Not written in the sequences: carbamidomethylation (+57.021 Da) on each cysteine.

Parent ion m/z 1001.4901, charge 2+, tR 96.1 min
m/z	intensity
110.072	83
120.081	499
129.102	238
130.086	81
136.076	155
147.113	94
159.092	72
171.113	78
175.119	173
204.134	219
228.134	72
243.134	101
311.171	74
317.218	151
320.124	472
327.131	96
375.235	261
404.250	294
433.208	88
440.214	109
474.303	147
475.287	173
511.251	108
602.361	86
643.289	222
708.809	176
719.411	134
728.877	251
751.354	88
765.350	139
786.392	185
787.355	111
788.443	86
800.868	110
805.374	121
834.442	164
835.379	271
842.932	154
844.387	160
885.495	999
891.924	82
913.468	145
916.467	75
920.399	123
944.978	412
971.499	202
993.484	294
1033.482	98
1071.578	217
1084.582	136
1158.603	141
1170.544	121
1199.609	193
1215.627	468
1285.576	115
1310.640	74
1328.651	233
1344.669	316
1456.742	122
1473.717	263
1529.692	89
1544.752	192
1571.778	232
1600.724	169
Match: LGGTEAEEGSWPWQVSLR [99%]
Modified residues: none
Theoretical neutral mass: 2000.9592 Da
Share of listed intensity explained: 33%
Species: Homo sapiens
Observed mass: 2000.966 Da
Residues whose order the peaks leave open: L1-G2, T4-E5, S16-L17
Peak assignments: Imm-W at 159.092 | b2 at 171.113 | y1 at 175.119 | b3 at 228.134 | b4-H2O at 311.171 | y3 at 375.235 | b5-H2O at 440.214 | y4 at 474.303 | b6-H2O at 511.251 | y5 at 602.361 | y6 at 788.443 | y7 at 885.495 | y8 at 1071.578 | y9 at 1158.603 | y10 at 1215.627 | y11 at 1344.669 | y12 at 1473.717 | y13 at 1544.752

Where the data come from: Source organism: Homo sapiens. The sample: material: saliva; clinical group: healthy; fraction: 4. Peptides were fragmented with HCD.